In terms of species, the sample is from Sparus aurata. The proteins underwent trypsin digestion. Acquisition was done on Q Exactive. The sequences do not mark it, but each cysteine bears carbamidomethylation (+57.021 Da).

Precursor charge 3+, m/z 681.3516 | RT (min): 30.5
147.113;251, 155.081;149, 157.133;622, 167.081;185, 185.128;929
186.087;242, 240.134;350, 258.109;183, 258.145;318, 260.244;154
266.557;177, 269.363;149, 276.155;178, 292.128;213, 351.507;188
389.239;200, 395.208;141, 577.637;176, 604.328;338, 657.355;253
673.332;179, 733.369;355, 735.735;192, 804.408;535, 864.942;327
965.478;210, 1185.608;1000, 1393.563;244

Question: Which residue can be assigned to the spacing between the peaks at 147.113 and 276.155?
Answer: That is a gap of 129.042, so it matches glutamate (E) (residue mass 129.043).

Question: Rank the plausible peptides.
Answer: LAEGQTEKPGQVAEGSAIEK
Conf.: 99%
Runners-up: none close

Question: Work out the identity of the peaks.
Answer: 147.113 [y1 +K] | 276.155 [y2 +E] | 389.239 [y3 +I] | 604.328 [y6 +GSA] | 733.369 [y7 +E] | 804.408 [y8 +A] | 1185.608 [y12] | 657.355 [y13++ +K] | 864.942 [y17++] | 185.128 [b2 +LA] | 258.145 [y2-H2O] | 157.133 [a2] | 155.081 [PG internal] | 186.087 [GQ internal] | 258.109 [AEG internal]

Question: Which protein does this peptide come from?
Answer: Thyroid hormone receptor associated protein 3b (thrap3b, A0A671U448), residues 208 to 227.

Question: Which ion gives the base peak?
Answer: m/z 1185.608: y12, the last 12 residues (PGQVAEGSAIEK), charge 1+.